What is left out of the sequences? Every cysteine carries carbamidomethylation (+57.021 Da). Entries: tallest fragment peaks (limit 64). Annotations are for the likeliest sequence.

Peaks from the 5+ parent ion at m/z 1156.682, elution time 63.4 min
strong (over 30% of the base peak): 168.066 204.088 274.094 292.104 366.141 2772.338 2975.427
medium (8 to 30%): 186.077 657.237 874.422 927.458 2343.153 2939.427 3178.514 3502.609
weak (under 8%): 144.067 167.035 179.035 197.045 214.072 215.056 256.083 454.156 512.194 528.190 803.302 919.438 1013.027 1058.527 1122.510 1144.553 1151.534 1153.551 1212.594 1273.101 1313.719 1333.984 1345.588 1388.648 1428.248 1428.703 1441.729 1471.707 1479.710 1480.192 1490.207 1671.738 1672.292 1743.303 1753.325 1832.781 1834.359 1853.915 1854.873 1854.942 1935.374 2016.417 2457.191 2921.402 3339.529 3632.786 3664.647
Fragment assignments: y8 = 874.422 | y10 +AL = 1058.527 | y13 +AAL = 1313.719 | y14 +D = 1428.703 | y18 = 1853.915 | y18++ = 927.458 | y23 = 2343.153 | y25++ +SD = 1273.101 | oxonium HexNAc fragment = 144.067 | oxonium HexNAc-2H2O = 168.066 | oxonium HexNAc-H2O = 186.077 | oxonium HexNAc = 204.088 | oxonium NeuAc-H2O = 274.094 | oxonium NeuAc = 292.104 | oxonium HexHexNAc = 366.141 | oxonium HexHexNAcFuc = 512.194 | oxonium Hex2HexNAc = 528.190 | oxonium HexHexNAcNeuAc = 657.237 | Y0 = 2772.338 | Y1 = 2975.427 | Y2 = 3178.514 | Y4 = 3502.609 | Y5 = 3664.647
Proposed sequence: N[Glycan:HexNAc5Hex6Fuc1NeuAc3]ISDGFDGIPDNVDAALALPAHSYSGR (confidence 90%)
PTMs: an N-glycan of composition HexNAc5Hex6Fuc1NeuAc3 on N1; Theoretical neutral mass: 5778.3731 Da; Share of listed intensity explained: 84%; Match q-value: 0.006; Protein's organism: Homo sapiens; Measured neutral mass: 5778.374 Da; Order not fixed by the main ion series: N1-I2, S3-D4, G5-I9, P10-V13, A15-L17, A18-L19, P20-R27

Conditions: The sample was taken from Homo sapiens. Conditions of this sample: material: laser-microdissected glomeruli (FFPE kidney biopsy); clinical group: dense deposit disease. Protease used: trypsin.